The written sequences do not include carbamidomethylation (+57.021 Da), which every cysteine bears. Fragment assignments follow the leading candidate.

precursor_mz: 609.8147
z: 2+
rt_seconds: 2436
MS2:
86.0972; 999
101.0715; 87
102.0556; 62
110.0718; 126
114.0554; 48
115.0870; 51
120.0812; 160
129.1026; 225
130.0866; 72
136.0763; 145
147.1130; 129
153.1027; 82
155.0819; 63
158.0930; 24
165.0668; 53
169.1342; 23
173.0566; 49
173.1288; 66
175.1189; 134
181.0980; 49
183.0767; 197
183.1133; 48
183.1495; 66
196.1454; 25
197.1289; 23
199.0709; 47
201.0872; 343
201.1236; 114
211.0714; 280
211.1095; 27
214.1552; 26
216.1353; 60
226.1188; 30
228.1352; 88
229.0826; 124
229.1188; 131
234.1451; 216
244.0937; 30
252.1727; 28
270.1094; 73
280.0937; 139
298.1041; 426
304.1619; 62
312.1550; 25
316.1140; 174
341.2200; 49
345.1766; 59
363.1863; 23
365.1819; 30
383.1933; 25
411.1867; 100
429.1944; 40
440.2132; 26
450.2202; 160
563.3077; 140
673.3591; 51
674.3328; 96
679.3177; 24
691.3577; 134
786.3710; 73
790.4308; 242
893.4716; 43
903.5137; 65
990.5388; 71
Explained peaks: imm L/I = 86.0972, imm Q = 101.0715, imm E = 102.0556, a1 = 114.0554, y1-H2O = 129.1026, y1-NH3 = 130.0866, y1 = 147.1130, int SL-CO = 173.1288, int SL-H2O = 183.1133, a2 = 201.0872, int SL = 201.1236, b2-H2O = 211.0714, y2-H2O = 216.1353, int VQ = 228.1352, b2 = 229.0826, y2 = 234.1451, b3-H2O = 298.1041, b3 = 316.1140, int LVQ = 341.2200, y3-H2O = 345.1766, y3 = 363.1863, b4-H2O = 411.1867, b4 = 429.1944, y4 = 450.2202, y5 = 563.3077, y6-H2O = 673.3591, y6-NH3 = 674.3328, y6 = 691.3577, y7 = 790.4308, y8 = 903.5137, y9 = 990.5388
Leading candidate: (+26.02)-DSSLVQLSESK, probable
Modifications: an acetaldehyde adduct on the N-terminus | Calculated monoisotopic mass: 1217.6139 Da | Precursor error: +0.7 ppm | Intensity explained: 69% | Organism: Homo sapiens | Measured neutral mass: 1217.615 Da | Residues the ladder does not order: D1-S2

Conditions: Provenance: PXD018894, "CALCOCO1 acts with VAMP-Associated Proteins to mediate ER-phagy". The sample material stems from Homo sapiens. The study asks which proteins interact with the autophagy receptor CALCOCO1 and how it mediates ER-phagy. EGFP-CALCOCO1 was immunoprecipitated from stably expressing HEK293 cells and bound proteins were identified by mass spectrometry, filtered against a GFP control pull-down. Conditions of this sample: strain: Flp-In T-REx HEK293; material: cell lysate; genotype: stable expression of EGFP-CALCOCO1; treatment: bait: EGFP-CALCOCO1; extract: GFP immunoprecipitate. The digestion used trypsin. Peptides were fragmented with HCD and the spectra were recorded on Q Exactive.